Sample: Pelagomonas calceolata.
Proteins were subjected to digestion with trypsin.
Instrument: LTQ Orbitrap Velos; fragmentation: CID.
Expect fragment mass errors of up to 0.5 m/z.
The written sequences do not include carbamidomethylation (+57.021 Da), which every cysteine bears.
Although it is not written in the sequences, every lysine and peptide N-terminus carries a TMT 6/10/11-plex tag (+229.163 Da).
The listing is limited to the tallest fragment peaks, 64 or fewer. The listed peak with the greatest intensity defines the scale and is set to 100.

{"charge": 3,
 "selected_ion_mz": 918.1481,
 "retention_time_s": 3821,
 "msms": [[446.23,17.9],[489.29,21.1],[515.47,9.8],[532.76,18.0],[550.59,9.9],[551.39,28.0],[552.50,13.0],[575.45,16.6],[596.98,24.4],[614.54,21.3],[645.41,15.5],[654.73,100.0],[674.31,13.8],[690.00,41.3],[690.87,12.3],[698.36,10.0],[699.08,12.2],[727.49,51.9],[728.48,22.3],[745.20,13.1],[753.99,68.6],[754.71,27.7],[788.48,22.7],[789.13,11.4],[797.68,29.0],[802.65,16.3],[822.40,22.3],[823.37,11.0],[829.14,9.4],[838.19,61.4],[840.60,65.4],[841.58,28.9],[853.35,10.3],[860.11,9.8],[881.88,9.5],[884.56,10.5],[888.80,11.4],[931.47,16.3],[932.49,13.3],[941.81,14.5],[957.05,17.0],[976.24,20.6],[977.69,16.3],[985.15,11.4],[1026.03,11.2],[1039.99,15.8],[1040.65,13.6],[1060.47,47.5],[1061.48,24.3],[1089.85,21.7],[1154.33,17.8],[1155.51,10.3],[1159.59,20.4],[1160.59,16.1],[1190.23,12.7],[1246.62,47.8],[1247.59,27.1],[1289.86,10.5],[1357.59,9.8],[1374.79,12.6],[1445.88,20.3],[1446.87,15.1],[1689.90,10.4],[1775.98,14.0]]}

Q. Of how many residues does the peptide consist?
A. The peptide has 24 residues.

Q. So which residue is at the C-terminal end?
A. It is arginine (R).

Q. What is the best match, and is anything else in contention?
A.
  LATVLIHSGADAQSVEEQVEAAER, secure, 99%

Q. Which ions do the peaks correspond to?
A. 446.23 y4 | 489.29 b7^2+ | 515.47 b3 | 575.45 y5 | 596.98 b10^2+ | 614.54 b4 | 654.73 b11^2+ | 674.31 y6 | 690.00 b12^2+ | 727.49 b5 | 728.48 b5 isotope | 745.20 b13-H2O^2+ | 753.99 b13^2+ | 788.48 b14-H2O^2+ | 797.68 b14^2+ | 838.19 b15-H2O^2+ | 840.60 b6 | 841.58 b6 isotope | 888.80 y17^2+ | 931.47 y8 | 957.05 y18^2+ | 976.24 b17^2+ | 977.69 b7 | 1039.99 b18^2+ | 1060.47 y9 | 1061.48 y9 isotope | 1089.85 b19^2+ | 1154.33 b20^2+ | 1159.59 y10 | 1160.59 y10 isotope | 1246.62 y11 | 1247.59 y11 isotope | 1289.86 b23^2+ or b11-H2O | 1374.79 y12 | 1775.98 y17

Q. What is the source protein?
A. Mitochondrial import receptor subunit TOM70 (PECAL_1P30050, A0A8J2SF76), residues 428 to 451.

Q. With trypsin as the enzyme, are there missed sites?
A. Count: 0.